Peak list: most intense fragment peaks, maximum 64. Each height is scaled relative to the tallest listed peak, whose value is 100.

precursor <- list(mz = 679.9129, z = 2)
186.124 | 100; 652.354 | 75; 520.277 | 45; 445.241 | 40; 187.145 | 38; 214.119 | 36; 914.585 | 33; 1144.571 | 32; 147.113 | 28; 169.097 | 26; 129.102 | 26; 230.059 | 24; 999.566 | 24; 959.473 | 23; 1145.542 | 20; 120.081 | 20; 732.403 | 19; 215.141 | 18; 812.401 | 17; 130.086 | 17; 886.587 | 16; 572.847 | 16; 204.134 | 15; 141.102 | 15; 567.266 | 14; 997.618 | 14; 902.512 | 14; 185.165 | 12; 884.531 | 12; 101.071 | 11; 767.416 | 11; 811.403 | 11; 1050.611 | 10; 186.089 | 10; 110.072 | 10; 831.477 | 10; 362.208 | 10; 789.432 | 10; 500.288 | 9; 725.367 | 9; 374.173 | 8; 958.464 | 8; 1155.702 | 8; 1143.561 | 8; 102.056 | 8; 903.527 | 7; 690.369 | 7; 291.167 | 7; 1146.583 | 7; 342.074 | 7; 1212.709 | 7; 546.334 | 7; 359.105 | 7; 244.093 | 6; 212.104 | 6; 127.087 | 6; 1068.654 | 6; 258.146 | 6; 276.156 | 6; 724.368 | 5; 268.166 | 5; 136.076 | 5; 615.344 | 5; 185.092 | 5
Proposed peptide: TLFILRGLPGSGK 0.99
Modified residues: none | Formula: C63H107N17O16 | Explained intensity: 42% | Cleavages seen: 8 of 12 | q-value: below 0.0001 | Protein: 2',3'-cyclic-nucleotide 3'-phosphodiesterase (Cnp, P16330) | Protein positions: 51-63 | Organism: Mus musculus
Peak labels:
  120.081 immonium F
  129.102 y_1-H2O
  130.086 y_1-NH3
  147.113 y_1
  186.124 y_2-H2O
  187.145 a_2
  204.134 y_2
  215.141 b_2
  268.166 internal-GLP
  291.167 y_3
  362.208 b_3
  445.241 y_5
  572.847 y_11++
  615.344 y_7
  884.531 y_9
  886.587 a_8
  914.585 b_8
  997.618 y_10
  1068.654 b_10
  1155.702 b_11
  1212.709 b_12

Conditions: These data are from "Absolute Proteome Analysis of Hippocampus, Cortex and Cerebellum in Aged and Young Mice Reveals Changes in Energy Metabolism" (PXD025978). This one is from Mus musculus. Sample conditions: strain: C57BL/10J; extract: SDS lysate, MED FASP LysC and trypsin digest. For digestion, trypsin was used. Fragmentation: HCD; instrument: Q Exactive HF.